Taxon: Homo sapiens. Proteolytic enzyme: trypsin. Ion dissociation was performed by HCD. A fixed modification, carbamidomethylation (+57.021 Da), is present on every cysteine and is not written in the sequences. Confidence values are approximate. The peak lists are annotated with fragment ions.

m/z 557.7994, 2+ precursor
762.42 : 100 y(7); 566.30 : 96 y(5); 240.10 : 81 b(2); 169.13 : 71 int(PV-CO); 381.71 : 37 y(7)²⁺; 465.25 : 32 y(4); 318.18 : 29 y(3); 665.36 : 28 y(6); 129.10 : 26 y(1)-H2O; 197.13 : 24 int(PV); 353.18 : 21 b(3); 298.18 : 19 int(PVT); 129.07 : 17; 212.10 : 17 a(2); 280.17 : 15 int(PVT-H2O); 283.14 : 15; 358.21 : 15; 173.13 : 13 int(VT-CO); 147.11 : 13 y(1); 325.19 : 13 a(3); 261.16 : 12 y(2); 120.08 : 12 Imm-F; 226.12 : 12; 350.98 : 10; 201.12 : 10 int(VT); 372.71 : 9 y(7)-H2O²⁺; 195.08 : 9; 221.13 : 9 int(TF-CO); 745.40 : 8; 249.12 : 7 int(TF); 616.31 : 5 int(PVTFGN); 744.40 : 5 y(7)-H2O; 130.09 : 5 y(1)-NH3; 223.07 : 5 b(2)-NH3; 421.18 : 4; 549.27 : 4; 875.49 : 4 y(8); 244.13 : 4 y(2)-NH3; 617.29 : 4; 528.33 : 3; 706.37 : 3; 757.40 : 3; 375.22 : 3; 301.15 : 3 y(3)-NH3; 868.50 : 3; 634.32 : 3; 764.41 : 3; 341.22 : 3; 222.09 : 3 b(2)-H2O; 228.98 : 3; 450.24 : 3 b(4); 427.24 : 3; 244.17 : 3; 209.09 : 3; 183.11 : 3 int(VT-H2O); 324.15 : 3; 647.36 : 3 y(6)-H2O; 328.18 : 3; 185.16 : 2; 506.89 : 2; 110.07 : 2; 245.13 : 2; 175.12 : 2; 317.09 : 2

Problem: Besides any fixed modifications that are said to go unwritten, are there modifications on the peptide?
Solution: Yes. Modification list: cyclisation to pyroglutamate on the N-terminus.

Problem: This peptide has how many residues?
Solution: The peptide has 10 residues.

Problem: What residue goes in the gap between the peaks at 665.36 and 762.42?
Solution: The separation is 97.06, consistent with proline (P) at residue mass 97.05.

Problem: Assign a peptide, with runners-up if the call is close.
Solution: (pyro)-QQLPVTFGNK
Chance of being right: 99%

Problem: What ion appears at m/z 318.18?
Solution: At m/z 318.18 the ion is y(3), which denotes the last 3 residues (GNK), charge 1+.

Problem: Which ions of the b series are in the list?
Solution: b2, b3 and b4.

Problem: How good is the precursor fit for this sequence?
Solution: theoretical_mz=557.7982; error=+2.1 ppm.